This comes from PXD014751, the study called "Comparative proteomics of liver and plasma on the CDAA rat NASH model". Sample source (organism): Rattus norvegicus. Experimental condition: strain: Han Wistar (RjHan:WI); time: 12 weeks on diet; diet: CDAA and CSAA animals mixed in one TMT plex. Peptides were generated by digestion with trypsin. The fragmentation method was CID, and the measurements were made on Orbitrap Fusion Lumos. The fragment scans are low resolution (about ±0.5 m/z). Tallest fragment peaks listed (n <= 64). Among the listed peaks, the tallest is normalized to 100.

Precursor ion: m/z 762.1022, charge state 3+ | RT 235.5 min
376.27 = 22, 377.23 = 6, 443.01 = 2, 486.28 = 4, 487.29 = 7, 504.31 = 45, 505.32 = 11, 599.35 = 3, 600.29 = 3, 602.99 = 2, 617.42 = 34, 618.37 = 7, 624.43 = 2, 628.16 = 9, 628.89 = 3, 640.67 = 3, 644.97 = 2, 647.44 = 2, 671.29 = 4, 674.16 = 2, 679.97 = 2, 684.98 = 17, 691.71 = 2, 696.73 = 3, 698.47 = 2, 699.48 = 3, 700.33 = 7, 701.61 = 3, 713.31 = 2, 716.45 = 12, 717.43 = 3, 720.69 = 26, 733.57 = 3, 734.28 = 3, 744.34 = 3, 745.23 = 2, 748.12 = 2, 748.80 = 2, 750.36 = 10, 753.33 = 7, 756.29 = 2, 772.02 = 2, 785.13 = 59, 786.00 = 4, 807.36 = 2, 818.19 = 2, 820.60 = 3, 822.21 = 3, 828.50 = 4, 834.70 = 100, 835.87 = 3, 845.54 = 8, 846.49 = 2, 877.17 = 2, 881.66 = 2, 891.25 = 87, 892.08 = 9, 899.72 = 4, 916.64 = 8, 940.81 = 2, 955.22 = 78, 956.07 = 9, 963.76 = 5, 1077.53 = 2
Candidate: [+229.1629]-SFHVPSLEELAEVLQK[+229.1629] (99%)
Intensity explained: 82%; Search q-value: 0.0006; Precursor neutral mass: 2283.285 Da; Termini: one end was not made by the enzyme; Order taken from the database: S1-V4, S6-E9
Annotated peaks: 376.27 [y1+], 377.23 [y1+ isotope], 486.28 [y2-H2O+], 487.29 [y2-NH3+], 504.31 [y2+], 505.32 [y2+ isotope], 617.42 [y3+], 618.37 [y3+ isotope], 628.16 [b9++], 684.98 [b10++], 699.48 [y4-NH3+], 700.33 [b4+], 716.45 [y4+], 717.43 [y4+ isotope], 720.69 [b11++], 744.34 [y11++], 785.13 [b12++], 828.50 [y5-NH3+], 834.70 [b13++], 845.54 [y5+], 846.49 [y5+ isotope], 891.25 [b14++], 916.64 [y6+], 955.22 [b15++]